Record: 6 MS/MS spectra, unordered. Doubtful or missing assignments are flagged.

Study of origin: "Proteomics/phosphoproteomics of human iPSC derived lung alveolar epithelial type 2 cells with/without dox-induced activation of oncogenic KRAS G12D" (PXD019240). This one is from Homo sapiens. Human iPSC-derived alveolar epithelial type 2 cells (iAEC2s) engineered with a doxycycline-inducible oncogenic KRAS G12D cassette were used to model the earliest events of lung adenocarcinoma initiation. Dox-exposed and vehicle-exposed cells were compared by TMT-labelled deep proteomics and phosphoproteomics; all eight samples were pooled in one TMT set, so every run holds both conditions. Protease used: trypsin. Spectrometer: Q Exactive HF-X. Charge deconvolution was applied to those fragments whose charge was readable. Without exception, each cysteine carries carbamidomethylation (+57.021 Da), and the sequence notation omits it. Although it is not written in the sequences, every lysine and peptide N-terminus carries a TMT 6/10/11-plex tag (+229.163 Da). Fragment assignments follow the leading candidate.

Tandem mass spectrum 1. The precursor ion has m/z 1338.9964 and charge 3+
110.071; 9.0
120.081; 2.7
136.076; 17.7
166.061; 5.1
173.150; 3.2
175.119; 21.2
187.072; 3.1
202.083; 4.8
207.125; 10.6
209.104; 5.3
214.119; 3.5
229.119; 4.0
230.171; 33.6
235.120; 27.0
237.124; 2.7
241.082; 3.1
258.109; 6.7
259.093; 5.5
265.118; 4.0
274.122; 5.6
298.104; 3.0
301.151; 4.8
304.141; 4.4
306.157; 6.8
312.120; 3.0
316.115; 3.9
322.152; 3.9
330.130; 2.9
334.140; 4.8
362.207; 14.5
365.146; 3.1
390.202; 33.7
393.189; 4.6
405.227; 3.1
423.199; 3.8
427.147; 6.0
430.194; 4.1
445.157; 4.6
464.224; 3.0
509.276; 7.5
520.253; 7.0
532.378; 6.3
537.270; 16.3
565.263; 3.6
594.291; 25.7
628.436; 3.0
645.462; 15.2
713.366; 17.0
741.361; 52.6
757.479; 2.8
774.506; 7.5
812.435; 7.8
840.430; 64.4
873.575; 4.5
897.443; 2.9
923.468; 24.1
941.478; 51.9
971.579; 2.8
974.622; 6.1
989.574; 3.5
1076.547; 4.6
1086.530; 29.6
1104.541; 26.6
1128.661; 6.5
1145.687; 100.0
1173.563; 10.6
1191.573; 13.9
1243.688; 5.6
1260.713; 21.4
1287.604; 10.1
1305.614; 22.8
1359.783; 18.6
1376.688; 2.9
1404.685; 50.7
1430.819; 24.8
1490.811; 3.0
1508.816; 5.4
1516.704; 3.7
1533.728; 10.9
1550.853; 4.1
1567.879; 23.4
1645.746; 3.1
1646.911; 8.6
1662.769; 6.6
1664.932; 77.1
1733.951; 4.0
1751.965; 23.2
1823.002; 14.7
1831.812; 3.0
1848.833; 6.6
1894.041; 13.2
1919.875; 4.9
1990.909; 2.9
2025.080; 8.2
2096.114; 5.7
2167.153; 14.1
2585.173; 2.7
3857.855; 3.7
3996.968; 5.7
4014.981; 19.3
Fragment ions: 175.119: y1 | 532.378: y2 | 645.462: y3 | 774.506: y4 | 873.575: y5 | 974.622: y6 | 1145.687: y8 | 1260.713: y9 | 1359.783: y10 | 1430.819: y11 | 1567.879: y12 | 1664.932: y13 | 1751.965: y14 | 1823.002: y15 | 1894.041: y16 | 2025.080: y17 | 2096.114: y18 | 2167.153: y19 | 390.202: b1 | 537.270: b2 | 594.291: b3 | 741.361: b4 | 840.430: b5 | 941.478: b6 | 1104.541: b7 | 1191.573: b8 | 1305.614: b9 | 1404.685: b10 | 1533.728: b11 | 1662.769: b12 | 1848.833: b14 | 1919.875: b15 | 1990.909: b16 | 2585.173: b22 | 628.436: y3-NH3 | 757.479: y4-NH3 | 1128.661: y8-NH3 | 1243.688: y9-NH3 | 1550.853: y12-NH3 | 1646.911: y13-H2O | 1733.951: y14-H2O | 923.468: b6-H2O | 1086.530: b7-H2O | 1173.563: b8-H2O | 1287.604: b9-H2O | 1516.704: b11-NH3 | 1645.746: b12-NH3 | 1831.812: b14-NH3 | 362.207: a1 | 509.276: a2 | 713.366: a4 | 812.435: a5 | 1076.547: a7 | 1376.688: a10 | 4014.981: parent | 187.072: AD internal | 202.083: SN internal | 207.125: PH-CO internal | 209.104: HA internal | 214.119: NV internal | 229.119: VE internal | 235.120: PH internal | 237.124: TY-CO internal | 241.082: EE-H2O internal | 258.109: ADA internal | 259.093: EE internal | 265.118: TY internal | 274.122: AAM internal | 298.104: EAD-H2O internal | 301.151: SNV internal | 304.141: SPH-H2O internal | 306.157: PHA internal | 312.120: EEA-H2O internal | 316.115: EAD internal | 322.152: SPH internal | 330.130: EEA internal | 365.146: YSN internal | 393.189: ASPH internal | 405.227: PHAV internal | 423.199: HAVD internal | 430.194: SNVE internal | 445.157: EEAD internal | 520.253: PHAVD internal | 110.071: imm(H) | 120.081: imm(F) | 136.076: imm(Y) | 230.171: tag ion
Putative peptide: CFGFVTYSNVEEADAAMAASPHAVDGNTVELKR
Est. probability: 99%
Lower-ranked matches: none close
PTMs: only the fixed ones; Precursor mass error: +0.4 ppm; Matched intensity: 96%; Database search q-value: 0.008; Protein: Heterogeneous nuclear ribonucleoprotein A0 (HNRNPA0, Q13151); Position in protein: 49-81

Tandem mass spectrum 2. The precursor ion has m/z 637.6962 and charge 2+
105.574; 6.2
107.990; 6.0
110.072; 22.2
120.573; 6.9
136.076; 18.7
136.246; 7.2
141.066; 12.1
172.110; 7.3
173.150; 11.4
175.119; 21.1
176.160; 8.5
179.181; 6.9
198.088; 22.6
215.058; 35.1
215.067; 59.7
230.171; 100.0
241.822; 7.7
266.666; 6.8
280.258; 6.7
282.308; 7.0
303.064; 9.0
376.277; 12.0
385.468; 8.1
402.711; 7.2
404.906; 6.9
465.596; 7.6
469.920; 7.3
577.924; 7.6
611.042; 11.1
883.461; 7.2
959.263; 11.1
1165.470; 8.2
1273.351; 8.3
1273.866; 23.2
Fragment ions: -
Putative peptide: unidentified

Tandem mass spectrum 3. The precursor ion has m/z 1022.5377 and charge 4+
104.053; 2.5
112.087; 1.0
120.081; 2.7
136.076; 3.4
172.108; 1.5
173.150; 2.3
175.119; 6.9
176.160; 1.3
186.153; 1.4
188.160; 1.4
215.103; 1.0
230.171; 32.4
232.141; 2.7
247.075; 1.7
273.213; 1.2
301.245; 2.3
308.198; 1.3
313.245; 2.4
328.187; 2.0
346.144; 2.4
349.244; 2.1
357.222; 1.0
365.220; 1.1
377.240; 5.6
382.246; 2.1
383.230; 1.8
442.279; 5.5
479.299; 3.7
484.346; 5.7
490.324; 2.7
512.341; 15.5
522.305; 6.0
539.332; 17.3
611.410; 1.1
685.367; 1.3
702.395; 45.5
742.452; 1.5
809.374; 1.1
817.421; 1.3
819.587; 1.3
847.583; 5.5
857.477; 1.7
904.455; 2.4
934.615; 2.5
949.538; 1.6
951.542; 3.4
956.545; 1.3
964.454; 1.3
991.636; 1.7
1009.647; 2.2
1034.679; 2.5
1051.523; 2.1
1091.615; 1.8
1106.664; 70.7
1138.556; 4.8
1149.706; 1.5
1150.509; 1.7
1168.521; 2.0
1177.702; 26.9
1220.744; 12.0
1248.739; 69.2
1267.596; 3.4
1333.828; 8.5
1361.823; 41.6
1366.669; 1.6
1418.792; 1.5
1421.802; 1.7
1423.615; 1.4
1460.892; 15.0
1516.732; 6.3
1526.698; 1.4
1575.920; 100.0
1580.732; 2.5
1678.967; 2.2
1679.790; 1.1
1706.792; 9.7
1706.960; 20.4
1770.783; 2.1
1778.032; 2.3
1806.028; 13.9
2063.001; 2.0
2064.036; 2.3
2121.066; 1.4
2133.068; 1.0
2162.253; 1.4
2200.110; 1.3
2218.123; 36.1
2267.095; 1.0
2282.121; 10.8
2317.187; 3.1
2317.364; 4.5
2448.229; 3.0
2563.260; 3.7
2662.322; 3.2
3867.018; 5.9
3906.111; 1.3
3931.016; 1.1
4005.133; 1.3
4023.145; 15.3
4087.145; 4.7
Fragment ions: 175.119: y1 | 232.141: y2 | 442.279: y4 | 539.332: y5 | 702.395: y6 | 817.421: y7 | 904.455: y8 | 1051.523: y9 | 1138.556: y10 | 1267.596: y11 | 1366.669: y12 | 1526.698: y13 | 1770.783: y15 | 2282.121: y18 | 377.240: b1 | 490.324: b2 | 847.583: b3 | 934.615: b4 | 991.636: b5 | 1106.664: b6 | 1177.702: b7 | 1248.739: b8 | 1361.823: b9 | 1460.892: b10 | 1575.920: b11 | 1706.960: b12 | 1806.028: b13 | 2317.364: b16 | 522.305: y5-NH3 | 685.367: y6-NH3 | 1706.792: y15-CH4SO | 2064.036: y16-CH4SO | 2121.066: y17-CH4SO | 2218.123: y18-CH4SO | 2317.187: y19-CH4SO | 2448.229: y20-CH4SO | 2563.260: y21-CH4SO | 2662.322: y22-CH4SO | 349.244: a1 | 819.587: a3 | 1149.706: a7 | 1220.744: a8 | 1333.828: a9 | 1678.967: a12 | 1778.032: a13 | 4087.145: parent | 215.103: VD internal | 247.075: DM internal | 308.198: PPL internal | 328.187: IVD internal | 346.144: VDM internal | 365.220: PPLG internal | 512.341: PGK internal | 611.410: VPGK internal | 104.053: imm(M) | 112.087: imm(R-NH3) | 120.081: imm(F) | 136.076: imm(Y) | 230.171: tag ion
Putative peptide: FLKSGDAAIVDMVPGKPM(ox)CVESFSDYPPLGR
Est. probability: 99%
Lower-ranked matches: none close
PTMs: oxidation on M18; Precursor mass error: -0.5 ppm; Matched intensity: 87%; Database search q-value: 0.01

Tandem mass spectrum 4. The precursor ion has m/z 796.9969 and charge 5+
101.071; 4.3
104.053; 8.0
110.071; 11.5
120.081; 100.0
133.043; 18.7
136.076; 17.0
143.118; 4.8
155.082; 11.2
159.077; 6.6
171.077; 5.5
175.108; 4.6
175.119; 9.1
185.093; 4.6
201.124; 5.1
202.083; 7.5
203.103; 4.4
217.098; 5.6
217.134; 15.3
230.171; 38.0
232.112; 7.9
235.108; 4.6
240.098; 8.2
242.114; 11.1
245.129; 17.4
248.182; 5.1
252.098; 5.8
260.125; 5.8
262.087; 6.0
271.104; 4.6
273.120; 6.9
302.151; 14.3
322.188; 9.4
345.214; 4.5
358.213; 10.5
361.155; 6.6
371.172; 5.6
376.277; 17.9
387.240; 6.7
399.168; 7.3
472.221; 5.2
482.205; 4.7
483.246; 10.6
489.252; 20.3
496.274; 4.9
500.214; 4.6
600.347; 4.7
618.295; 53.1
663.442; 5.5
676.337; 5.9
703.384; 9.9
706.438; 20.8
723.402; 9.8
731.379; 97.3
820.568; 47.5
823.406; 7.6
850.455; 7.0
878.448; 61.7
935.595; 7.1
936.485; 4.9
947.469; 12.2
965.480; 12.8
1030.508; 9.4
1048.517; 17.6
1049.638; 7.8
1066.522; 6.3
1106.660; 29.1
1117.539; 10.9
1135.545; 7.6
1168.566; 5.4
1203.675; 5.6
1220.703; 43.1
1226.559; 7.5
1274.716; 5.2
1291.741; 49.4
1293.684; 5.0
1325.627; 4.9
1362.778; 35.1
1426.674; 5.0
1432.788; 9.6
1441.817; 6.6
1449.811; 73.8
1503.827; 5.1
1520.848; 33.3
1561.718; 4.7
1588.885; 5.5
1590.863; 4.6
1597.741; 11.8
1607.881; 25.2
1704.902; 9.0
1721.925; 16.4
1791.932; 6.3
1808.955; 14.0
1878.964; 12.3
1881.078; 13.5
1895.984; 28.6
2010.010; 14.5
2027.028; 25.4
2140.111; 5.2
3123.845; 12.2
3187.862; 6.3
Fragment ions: 376.277: y1 | 820.568: y3 | 935.595: y4 | 1049.638: y5 | 1106.660: y6 | 1220.703: y7 | 1291.741: y8 | 1362.778: y9 | 1449.811: y10 | 1520.848: y11 | 1607.881: y12 | 1721.925: y13 | 1808.955: y14 | 1895.984: y15 | 2027.028: y16 | 2140.111: y17 | 489.252: b3 | 618.295: b4 | 731.379: b5 | 878.448: b6 | 965.480: b7 | 1066.522: b8 | 1226.559: b9 | 1325.627: b10 | 1426.674: b11 | 1597.741: b13 | 1203.675: y7-NH3 | 1274.716: y8-NH3 | 1432.788: y10-NH3 | 1503.827: y11-NH3 | 1590.863: y12-NH3 | 1704.902: y13-NH3 | 1791.932: y14-NH3 | 1878.964: y15-NH3 | 2010.010: y16-NH3 | 947.469: b7-H2O | 1048.517: b8-H2O | 703.384: a5 | 850.455: a6 | 155.082: GP internal | 159.077: SA internal | 201.124: VT internal | 202.083: SN internal | 217.098: FS-H2O internal | 217.134: PF-CO internal | 235.108: FS internal | 245.129: PF internal | 262.087: TC internal | 273.120: TNG internal | 302.151: GPF internal | 358.213: PFI internal | 361.155: TCV internal | 104.053: imm(M) | 120.081: imm(F) | 133.043: imm(C(cam)) | 230.171: tag ion
Putative peptide: GSDELFSTCVTNGPFIMSSNSASAANGNDSKK
Est. probability: 99%
Lower-ranked matches: none close
PTMs: only the fixed ones; Precursor mass error: -0.5 ppm; Matched intensity: 78%; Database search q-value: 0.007; Protein: Polypyrimidine tract-binding protein 1 (PTBP1, P26599); Position in protein: 15-46

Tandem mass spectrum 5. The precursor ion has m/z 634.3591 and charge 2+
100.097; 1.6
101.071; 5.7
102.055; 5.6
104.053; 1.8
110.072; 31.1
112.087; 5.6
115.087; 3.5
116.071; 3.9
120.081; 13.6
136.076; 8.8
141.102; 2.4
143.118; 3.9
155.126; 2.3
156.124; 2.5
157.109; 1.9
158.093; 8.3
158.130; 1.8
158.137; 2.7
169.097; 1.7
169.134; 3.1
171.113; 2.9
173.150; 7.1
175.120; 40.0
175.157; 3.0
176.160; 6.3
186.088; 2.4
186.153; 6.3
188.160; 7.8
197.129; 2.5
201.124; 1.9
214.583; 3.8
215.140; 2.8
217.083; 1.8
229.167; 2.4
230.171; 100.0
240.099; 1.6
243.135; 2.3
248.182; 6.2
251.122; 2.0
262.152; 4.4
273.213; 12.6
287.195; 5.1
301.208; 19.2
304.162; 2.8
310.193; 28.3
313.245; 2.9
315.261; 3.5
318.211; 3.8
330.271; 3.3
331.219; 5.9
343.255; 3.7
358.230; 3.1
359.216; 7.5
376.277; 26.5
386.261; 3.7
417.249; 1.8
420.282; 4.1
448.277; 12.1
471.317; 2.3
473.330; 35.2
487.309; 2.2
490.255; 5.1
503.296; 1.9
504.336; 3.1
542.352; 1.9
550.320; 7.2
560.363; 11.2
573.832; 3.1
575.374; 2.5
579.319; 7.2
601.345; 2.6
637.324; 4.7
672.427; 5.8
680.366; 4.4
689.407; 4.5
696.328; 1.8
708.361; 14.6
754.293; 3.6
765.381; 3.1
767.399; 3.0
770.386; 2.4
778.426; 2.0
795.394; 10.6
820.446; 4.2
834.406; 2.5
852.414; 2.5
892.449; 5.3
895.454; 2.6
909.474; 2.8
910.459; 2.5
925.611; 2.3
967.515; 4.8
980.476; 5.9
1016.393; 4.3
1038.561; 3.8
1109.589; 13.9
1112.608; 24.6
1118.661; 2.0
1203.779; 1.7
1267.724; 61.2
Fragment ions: 376.277: y1 | 473.330: y2 | 560.363: y3 | 689.407: y4 | 820.446: y5 | 967.515: y6 | 301.208: b1 | 448.277: b2 | 579.319: b3 | 708.361: b4 | 795.394: b5 | 892.449: b6 | 542.352: y3-H2O | 273.213: a1 | 420.282: a2 | 680.366: a4 | 767.399: a5 | 1267.724: parent | 102.055: imm(E) | 104.053: imm(M) | 120.081: imm(F) | 230.171: tag ion
Putative peptide: AFMESPK
Est. probability: 99%
Lower-ranked matches: none close
PTMs: only the fixed ones; Precursor mass error: -0.9 ppm; Matched intensity: 48%; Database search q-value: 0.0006; Protein: Proliferation marker protein Ki-67 (MKI67, P46013); Position in protein: 1675-1681

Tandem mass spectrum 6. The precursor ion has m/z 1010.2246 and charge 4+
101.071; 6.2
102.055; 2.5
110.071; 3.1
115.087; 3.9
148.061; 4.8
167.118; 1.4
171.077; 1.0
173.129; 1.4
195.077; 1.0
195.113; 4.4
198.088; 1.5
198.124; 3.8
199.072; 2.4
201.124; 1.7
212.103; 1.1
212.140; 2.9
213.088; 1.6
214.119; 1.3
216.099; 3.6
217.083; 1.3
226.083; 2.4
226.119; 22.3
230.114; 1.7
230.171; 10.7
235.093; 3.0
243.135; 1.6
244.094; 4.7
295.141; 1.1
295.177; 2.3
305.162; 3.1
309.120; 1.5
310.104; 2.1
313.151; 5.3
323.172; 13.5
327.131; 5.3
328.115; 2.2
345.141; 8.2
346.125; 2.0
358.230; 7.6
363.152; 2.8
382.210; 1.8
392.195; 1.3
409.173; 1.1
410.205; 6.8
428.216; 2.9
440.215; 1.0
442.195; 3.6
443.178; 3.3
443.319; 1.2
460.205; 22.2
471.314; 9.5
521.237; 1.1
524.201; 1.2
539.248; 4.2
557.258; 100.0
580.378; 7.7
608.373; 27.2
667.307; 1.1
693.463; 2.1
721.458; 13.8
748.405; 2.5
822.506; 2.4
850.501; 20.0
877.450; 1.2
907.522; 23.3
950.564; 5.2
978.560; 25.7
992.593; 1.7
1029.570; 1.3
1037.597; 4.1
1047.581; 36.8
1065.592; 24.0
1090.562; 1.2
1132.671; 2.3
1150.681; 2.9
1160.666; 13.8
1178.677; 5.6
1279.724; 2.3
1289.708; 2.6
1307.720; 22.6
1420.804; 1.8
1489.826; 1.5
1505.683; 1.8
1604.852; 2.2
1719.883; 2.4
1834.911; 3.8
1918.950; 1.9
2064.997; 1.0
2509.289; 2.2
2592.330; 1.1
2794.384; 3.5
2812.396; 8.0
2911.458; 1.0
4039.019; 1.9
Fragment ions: 148.061: y1 | 235.093: y2 | 363.152: y3 | 460.205: y4 | 557.258: y5 | 358.230: b1 | 471.314: b2 | 608.373: b3 | 721.458: b4 | 850.501: b5 | 907.522: b6 | 978.560: b7 | 1065.592: b8 | 1178.677: b9 | 1307.720: b10 | 1420.804: b11 | 217.083: y2-H2O | 345.141: y3-H2O | 346.125: y3-NH3 | 442.195: y4-H2O | 443.178: y4-NH3 | 539.248: y5-H2O | 667.307: y6-H2O | 1047.581: b8-H2O | 1160.666: b9-H2O | 1289.708: b10-H2O | 1489.826: b12-H3PO4 | 1604.852: b13-H3PO4 | 1719.883: b14-H3PO4 | 1834.911: b15-H3PO4 | 2064.997: b17-H3PO4 | 2509.289: b19-H3PO4 | 2812.396: b22-H3PO4 | 2911.458: b23-H3PO4 | 443.319: a2 | 580.378: a3 | 693.463: a4 | 822.506: a5 | 950.564: a7 | 1037.597: a8 | 1150.681: a9 | 1279.724: a10 | 167.118: PP-CO internal | 173.129: SL-CO internal | 195.113: PP internal | 198.088: QS-H2O internal | 198.124: QP-CO internal | 201.124: SL internal | 212.103: TQ-H2O internal | 214.119: VN internal | 216.099: QS internal | 226.083: NE-H2O internal | 226.119: QP internal | 230.114: TQ internal | 243.135: LE internal | 244.094: NE internal | 295.141: PQS-H2O internal | 313.151: PQS internal | 323.172: QPP internal | 410.205: PPQS internal | 101.071: imm(Q) | 102.055: imm(E) | 110.071: imm(H) | 230.171: tag ion
Putative peptide: QLHLEGASLELS(ph)DDDTESKTSDVNETQPPQSE
Est. probability: 95%
Lower-ranked matches: none close
PTMs: phosphorylation on S12; Precursor mass error: +0.3 ppm; Matched intensity: 90%; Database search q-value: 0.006; Protein: Myosin-10 (MYH10, P35580); Position in protein: 1945-1976